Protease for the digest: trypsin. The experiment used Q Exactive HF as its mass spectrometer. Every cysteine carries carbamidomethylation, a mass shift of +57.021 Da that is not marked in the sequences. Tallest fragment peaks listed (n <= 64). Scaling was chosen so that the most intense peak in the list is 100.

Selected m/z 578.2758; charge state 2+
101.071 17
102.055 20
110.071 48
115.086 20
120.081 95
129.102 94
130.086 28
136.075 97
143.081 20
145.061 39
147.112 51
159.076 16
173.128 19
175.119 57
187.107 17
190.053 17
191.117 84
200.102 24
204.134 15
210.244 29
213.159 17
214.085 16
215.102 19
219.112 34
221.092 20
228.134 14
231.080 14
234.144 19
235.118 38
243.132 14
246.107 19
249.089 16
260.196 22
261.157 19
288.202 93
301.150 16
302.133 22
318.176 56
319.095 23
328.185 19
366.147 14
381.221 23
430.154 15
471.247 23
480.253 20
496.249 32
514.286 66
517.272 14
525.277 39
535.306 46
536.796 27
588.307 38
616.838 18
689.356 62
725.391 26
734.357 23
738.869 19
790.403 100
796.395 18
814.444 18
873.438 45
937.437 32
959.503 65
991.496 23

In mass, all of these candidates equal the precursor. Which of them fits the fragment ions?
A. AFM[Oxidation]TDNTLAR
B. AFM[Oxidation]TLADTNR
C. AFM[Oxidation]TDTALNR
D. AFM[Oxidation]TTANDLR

D (AFM[Oxidation]TTANDLR). How many b and y ions match? 6 for A, 6 for B, 6 for C and 9 for D.

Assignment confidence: 99%
Fragment annotation:
  120.081 immonium F
  175.119 y1
  191.117 a2
  219.112 b2
  288.202 y2
  366.147 b3
  517.272 y4
  588.307 y5
  689.356 y6
  790.403 y7
  873.438 y8-64
  937.437 y8